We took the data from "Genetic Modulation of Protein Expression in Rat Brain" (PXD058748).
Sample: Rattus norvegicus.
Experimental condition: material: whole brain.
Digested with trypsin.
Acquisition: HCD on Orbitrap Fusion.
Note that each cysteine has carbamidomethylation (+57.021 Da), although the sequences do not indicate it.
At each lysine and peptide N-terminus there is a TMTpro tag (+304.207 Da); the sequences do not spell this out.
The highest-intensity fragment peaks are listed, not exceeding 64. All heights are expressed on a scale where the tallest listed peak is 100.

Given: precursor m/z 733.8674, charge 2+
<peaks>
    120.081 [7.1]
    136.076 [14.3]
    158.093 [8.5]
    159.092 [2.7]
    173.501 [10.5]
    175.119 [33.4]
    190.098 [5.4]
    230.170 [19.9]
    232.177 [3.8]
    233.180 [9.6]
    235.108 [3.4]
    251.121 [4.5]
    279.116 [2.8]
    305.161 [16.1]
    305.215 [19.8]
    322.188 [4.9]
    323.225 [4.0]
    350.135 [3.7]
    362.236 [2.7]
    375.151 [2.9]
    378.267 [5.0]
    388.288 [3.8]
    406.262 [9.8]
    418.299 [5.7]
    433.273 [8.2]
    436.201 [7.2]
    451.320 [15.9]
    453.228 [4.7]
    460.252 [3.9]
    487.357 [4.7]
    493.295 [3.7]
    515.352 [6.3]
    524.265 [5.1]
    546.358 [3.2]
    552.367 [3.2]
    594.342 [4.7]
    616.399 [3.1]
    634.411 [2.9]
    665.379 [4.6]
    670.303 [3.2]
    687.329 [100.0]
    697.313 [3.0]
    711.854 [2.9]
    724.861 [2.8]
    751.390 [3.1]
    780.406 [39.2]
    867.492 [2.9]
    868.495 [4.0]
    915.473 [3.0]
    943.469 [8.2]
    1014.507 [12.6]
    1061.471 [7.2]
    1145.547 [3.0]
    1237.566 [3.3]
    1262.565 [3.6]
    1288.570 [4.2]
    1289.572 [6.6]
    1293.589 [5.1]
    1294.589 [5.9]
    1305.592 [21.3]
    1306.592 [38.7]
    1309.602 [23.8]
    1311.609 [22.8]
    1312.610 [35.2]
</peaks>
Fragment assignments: 120.081 -> Imm-F | 136.076 -> Imm-Y | 158.093 -> y1-NH3 | 175.119 -> y1 | 235.108 -> int(YA) | 251.121 -> int(MF-CO) | 279.116 -> int(MF) | 305.161 -> y2-NH3 | 305.215 -> intact tag | 322.188 -> y2 | 350.135 -> int(ADY) | 375.151 -> int(STAD) | 378.267 -> a1 | 406.262 -> b1 | 436.201 -> y3-NH3 | 453.228 -> y3 | 493.295 -> b2 | 524.265 -> y4 | 594.342 -> b3 | 665.379 -> b4 | 670.303 -> y5-NH3 | 687.329 -> y5 | 724.861 -> prec-H2O 2+ | 780.406 -> b5 | 915.473 -> a6 | 943.469 -> b6 | 1014.507 -> b7 | 1061.471 -> y9 | 1145.547 -> b8
Interpretation: TSTADYAMFR [firm]
Modifications: only the fixed ones | Calculated monoisotopic mass: 1465.7196 Da | Matched intensity: 53% | Bond coverage: 9 of 9 | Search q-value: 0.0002 | Protein: Fibrinogen gamma chain (Fgg, P02680) | Measured neutral mass: 1465.720 Da | Residues whose order the peaks leave open: none